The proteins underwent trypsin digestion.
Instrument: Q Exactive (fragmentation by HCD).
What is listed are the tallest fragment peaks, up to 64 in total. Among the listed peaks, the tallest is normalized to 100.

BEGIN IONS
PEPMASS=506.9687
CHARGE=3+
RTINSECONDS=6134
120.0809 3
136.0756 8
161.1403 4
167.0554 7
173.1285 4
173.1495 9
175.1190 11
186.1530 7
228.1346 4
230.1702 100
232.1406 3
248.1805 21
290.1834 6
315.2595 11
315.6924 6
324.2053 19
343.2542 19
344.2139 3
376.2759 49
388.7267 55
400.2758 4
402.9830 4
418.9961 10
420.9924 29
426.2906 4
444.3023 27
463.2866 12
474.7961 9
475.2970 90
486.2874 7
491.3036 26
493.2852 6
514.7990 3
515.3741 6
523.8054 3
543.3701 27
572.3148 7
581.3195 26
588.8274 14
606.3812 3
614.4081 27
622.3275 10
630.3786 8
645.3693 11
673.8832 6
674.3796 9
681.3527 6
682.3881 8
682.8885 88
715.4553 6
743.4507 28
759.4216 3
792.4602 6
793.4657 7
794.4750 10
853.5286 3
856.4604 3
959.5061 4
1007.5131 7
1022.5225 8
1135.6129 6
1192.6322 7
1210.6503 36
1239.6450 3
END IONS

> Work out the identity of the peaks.
376.2759  y1+ +K[TMT6plex]
491.3036  y2+ +D
324.2053  y3++ +R
388.7267  y4++ +E
588.8274  y8++
343.2542  b1+ +[TMT6plex]-L
444.3023  b2+ +T
543.3701  b3+ +V
614.4081  b4+ +A
743.4507  b5+ +E
514.7990  b7++ +ER
572.3148  b8++ +D
630.3786  y3-NH3+
315.6924  y3-NH3++
759.4216  y4-NH3+
959.5061  y6-NH3+
426.2906  b2-H2O+
315.2595  a1+
515.3741  a3+
715.4553  a5+
230.1702  intact tag

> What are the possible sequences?
[TMT6plex]-LTVAEERDK[TMT6plex], 99%